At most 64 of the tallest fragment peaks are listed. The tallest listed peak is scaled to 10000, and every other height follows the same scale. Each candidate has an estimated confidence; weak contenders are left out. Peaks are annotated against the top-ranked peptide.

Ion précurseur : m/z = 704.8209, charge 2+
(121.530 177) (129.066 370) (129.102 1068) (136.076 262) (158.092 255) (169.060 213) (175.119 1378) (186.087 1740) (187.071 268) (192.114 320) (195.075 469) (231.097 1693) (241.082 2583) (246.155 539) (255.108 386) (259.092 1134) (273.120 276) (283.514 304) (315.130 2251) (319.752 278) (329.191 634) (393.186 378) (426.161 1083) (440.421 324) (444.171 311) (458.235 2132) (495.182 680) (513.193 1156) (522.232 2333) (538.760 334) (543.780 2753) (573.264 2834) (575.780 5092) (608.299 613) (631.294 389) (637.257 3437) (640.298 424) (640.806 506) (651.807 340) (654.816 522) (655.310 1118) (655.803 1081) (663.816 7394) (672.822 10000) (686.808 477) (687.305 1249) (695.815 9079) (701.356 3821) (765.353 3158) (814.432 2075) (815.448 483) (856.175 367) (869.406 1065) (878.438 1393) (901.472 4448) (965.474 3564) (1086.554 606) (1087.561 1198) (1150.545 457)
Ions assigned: 158.092 y1-NH3 | 169.060 internal-EG-H2O | 175.119 y1 | 186.087 internal-GQ | 187.071 internal-EG | 231.097 a2 | 241.082 b2-H2O | 246.155 y2 | 255.108 internal-GQS-H2O | 259.092 b2 | 273.120 internal-GQS | 315.130 internal-EGQ | 329.191 y3-CH4SO | 393.186 y3 | 426.161 b4-H2O | 444.171 b4 | 458.235 y4-CH4SO | 513.193 b5-H2O | 522.232 y4 | 538.760 y9-NH3^2 | 543.780 y10-CH4SO^2 | 573.264 y5-CH4SO | 575.780 y10^2 | 608.299 y11-CH4SO^2 | 631.294 y11-H2O^2 | 637.257 y5 | 640.298 y11^2 | 672.822 prec-CH4SO^2 | 695.815 prec-H2O^2 | 701.356 y6-CH4SO | 765.353 y6 | 869.406 b8-H2O | 878.438 y7 | 901.472 y8-CH4SO | 965.474 y8 | 1086.554 y10-CH4SO | 1150.545 y10
Potential peptides:
1. EEGQSLKDEM(ox)AR (confidence 99%)
Modified residues: oxidation on M10; Monoisotopic mass: 1407.6300 Da; Error: -2.0 ppm; From protein: Glial fibrillary acidic protein (GFAP, P14136); Residues: 333-344; Taxon: Homo sapiens

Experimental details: Biological source: Homo sapiens. Acquired with HCD fragmentation.